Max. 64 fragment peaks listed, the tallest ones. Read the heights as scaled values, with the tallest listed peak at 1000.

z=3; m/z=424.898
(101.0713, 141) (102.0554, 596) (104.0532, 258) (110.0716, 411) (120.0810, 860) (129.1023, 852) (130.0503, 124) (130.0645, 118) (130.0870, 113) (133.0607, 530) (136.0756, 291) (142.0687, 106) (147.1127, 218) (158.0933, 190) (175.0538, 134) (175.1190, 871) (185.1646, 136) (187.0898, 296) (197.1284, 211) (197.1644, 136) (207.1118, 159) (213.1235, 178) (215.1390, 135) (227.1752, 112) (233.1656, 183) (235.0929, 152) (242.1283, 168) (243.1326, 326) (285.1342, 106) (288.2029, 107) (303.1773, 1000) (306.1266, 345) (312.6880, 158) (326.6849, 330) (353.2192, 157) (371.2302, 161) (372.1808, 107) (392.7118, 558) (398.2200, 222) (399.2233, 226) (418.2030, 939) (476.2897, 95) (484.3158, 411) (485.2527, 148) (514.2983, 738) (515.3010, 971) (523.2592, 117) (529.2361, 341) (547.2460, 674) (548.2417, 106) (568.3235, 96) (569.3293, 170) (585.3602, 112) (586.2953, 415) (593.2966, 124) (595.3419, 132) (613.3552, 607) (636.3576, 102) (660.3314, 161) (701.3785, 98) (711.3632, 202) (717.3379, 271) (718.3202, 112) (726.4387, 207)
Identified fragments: y1+ 175.12; y3+ 303.18; y4+ 418.20; y5+ 547.25; y6+ 660.33; b3+ 371.23; b4+ 484.32; b5+ 613.36; b6+ 726.44; y1-NH3+ 158.09; y5-H2O+ 529.24; b3-H2O+ 353.22; b5-H2O+ 595.34; a5+ 585.36; Imm-E 102.06
Proposed sequence: KLELELEDGAR [confident]
PTMs: none
Elemental formula: C54H93N15O20
Explained intensity: 35%
Bond coverage: 7 of 10
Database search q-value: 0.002
From protein: ATP synthase subunit C lysine N-methyltransferase (Atpsckmt, Q9D1Z3)
Residues: 167-177
Measured neutral mass: 1271.672 Da
Order not shown by the fragments: K1-E3, G9-A10

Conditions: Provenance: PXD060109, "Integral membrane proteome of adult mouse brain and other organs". Derived from Mus musculus. Recorded for this sample: genotype: wild type; material: kidney; extract: integral membrane fraction (carbonate-extracted); time: adult. Protease used: trypsin.